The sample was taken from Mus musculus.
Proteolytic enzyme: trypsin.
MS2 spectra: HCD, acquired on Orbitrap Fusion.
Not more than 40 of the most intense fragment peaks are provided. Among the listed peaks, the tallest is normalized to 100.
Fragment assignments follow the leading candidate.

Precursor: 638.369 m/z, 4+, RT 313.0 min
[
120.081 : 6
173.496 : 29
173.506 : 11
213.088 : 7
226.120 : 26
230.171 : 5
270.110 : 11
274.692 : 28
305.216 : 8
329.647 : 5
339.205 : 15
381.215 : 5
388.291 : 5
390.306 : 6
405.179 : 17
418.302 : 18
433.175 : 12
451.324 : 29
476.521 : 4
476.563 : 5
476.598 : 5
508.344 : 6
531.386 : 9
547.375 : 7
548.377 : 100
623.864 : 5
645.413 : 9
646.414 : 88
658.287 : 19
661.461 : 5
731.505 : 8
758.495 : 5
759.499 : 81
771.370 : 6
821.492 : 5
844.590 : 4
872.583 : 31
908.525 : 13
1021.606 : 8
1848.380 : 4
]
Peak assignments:
* 213.088 = int(PD)
* 226.120 = int(PQ)
* 270.110 = int(PDG)
* 274.692 = y2²⁺
* 305.216 = tag ion
* 339.205 = int(PQI)
* 390.306 = a1
* 418.302 = b1
* 433.175 = int(PDGY)
* 451.324 = y1
* 531.386 = b2
* 548.377 = y2
* 623.864 = y8²⁺
* 646.414 = b3
* 658.287 = int(PDGYPQ)
* 661.461 = y3
* 731.505 = a4
* 759.499 = b4
* 821.492 = y4
* 844.590 = a5
* 872.583 = b5
* 908.525 = y5
* 1021.606 = y6
Peptide matches: {"[+304.2071]-IIDLIPDGYPQISC[+57.0215]LPK[+304.2071]": "99%"}
Molecular formula: C105[13C]14H194N22[15N]4O32S
Calculated mass: 2549.4424 Da
Intensity explained: 80%
Cleavages seen: 12 of 16
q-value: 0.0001
Protein match: Sodium/potassium-transporting ATPase subunit beta-3 (Atp1b3, P97370)
Location: 178-194
Order taken from the database: P6-Y9, P10-Q11